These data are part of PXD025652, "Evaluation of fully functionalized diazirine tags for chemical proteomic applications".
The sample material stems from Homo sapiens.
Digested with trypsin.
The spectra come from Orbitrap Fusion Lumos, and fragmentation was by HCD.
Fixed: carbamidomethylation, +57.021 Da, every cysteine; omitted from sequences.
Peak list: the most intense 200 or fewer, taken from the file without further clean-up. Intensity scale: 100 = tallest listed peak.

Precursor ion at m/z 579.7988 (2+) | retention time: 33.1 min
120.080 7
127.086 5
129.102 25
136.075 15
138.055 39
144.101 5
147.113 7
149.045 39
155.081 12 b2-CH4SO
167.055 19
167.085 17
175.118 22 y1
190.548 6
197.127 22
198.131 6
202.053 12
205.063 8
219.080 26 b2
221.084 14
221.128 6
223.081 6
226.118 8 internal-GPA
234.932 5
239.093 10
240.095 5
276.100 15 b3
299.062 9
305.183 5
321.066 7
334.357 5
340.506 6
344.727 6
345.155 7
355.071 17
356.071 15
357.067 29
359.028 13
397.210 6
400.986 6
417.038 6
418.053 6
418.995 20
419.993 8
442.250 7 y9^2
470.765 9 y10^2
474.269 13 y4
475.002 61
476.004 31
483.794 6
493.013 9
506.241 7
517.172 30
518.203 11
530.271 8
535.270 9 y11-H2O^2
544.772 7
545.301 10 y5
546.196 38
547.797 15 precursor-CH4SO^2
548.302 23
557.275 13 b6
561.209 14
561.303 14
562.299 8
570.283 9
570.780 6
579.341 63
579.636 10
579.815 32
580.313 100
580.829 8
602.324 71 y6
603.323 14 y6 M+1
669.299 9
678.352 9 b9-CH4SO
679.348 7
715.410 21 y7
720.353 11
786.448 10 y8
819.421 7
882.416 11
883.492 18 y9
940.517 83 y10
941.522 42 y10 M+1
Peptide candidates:
* AM[Oxidation]GPALGAGIER	0.99
Mods: oxidation on M2
Molecular formula: C48H83N15O16S
Theoretical neutral mass: 1157.5863 Da
Precursor mass error: -2.8 ppm
Bonds covered: 8 of 11
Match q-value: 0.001
Protein: Heterogeneous nuclear ribonucleoprotein M (HNRNPM, P52272)
Measured neutral mass: 1157.583 Da
Specificity: one end was not made by the enzyme
Stretches of unproven order: A1-M2, G9-E11